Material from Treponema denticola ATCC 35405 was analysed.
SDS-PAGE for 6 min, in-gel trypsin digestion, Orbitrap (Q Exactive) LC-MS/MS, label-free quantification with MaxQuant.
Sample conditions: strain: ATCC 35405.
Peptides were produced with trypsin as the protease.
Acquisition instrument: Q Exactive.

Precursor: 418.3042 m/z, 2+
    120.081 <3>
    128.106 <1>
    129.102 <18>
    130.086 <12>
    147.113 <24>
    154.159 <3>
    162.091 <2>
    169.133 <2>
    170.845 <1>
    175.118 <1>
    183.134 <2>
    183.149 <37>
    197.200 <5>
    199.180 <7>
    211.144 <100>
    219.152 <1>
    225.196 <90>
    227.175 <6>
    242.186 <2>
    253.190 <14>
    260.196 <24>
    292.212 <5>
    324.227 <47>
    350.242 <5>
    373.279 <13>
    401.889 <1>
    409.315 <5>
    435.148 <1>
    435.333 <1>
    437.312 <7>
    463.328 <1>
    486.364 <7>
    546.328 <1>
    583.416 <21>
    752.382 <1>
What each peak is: 147.113 (y1 +K); 260.196 (y2 +L); 373.279 (y3 +I); 486.364 (y4 +L); 583.416 (y5 +P); 292.212 (y5²⁺); 253.190 (b2 +[Delta:H(2)C(2)]-LL); 350.242 (b3 +P); 463.328 (b4 +L); 129.102 (y1-H2O); 130.086 (y1-NH3); 242.186 (y2-H2O); 225.196 (a2); 435.333 (a4); 183.149 (int LP-CO); 199.180 (int LI-CO); 211.144 (int LP); 227.175 (int LI); 324.227 (int LPL); 437.312 (int LPLI)
ID: [Delta:H(2)C(2)]-LLPLILK
Conf.: high
Modifications: an acetaldehyde adduct on the N-terminus; Theoretical neutral mass: 834.5943 Da; Precursor error: -0.5 ppm; Share of listed intensity explained: 93%; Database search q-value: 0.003; Protein match: Uncharacterized protein (TDE_1941, Q73LC4); Position in protein: 177-183; Taxon: Treponema denticola